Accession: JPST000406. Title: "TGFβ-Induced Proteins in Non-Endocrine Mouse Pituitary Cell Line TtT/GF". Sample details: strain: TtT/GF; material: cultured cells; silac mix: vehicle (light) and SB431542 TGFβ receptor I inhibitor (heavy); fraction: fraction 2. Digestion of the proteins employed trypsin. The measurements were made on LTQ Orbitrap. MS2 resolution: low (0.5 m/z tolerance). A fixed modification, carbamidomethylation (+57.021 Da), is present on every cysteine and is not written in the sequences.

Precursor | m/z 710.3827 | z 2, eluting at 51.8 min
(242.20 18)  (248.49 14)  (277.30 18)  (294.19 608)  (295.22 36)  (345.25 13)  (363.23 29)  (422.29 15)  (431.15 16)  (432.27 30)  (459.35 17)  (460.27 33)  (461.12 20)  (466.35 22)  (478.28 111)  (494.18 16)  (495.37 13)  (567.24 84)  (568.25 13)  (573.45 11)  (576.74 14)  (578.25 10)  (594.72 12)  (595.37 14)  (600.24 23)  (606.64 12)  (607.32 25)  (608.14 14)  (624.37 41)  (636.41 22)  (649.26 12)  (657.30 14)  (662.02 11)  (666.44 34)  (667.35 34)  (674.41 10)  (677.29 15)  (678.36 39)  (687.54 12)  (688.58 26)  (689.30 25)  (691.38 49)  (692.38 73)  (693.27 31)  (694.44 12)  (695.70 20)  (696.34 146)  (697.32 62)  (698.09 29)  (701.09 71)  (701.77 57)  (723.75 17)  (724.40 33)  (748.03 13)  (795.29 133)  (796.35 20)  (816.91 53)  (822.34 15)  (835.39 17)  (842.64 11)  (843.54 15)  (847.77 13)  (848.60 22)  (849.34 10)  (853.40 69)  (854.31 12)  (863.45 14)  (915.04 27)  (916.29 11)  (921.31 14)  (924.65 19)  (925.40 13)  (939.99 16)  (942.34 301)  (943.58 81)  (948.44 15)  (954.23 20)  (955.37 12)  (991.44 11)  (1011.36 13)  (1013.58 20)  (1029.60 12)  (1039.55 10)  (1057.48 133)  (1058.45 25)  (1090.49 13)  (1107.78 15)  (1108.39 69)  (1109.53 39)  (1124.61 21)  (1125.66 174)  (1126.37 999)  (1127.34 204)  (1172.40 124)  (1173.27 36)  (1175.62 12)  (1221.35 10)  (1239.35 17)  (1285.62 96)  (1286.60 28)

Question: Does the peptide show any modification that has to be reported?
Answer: Yes. Modification entry: a heavy SILAC label on K1 and a heavy SILAC label on R12.

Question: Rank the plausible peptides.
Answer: K(+6.02)LDDFVETGDIR(+6.02) [firm]

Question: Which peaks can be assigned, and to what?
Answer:
294.19 → y2
363.23 → b3
460.27 → b4-H2O
466.35 → y4
478.28 → b4
567.24 → y5
568.25 → y5 13C
607.32 → b5-H2O
678.36 → y6-H2O
696.34 → y6
697.32 → y6 13C
724.40 → b6
795.29 → y7
796.35 → y7 13C
853.40 → b7
854.31 → b7 13C
942.34 → y8
1057.48 → y9
1058.45 → y9 13C
1108.39 → b10-H2O
1126.37 → b10
1127.34 → b10 13C
1172.40 → y10
1173.27 → y10 13C
1285.62 → y11
1286.60 → y11 13C

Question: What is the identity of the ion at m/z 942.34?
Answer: The peak at m/z 942.34 is assigned to y8, which represents the last 8 residues (FVETGDIR), charge 1+.

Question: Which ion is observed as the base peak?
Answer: What appears at m/z 1126.37 is b10, namely the first 10 residues (KLDDFVETGD), charge 1+.

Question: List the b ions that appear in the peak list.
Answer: b3, b4, b6, b7 and b10.

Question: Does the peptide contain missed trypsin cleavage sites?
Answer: No, none.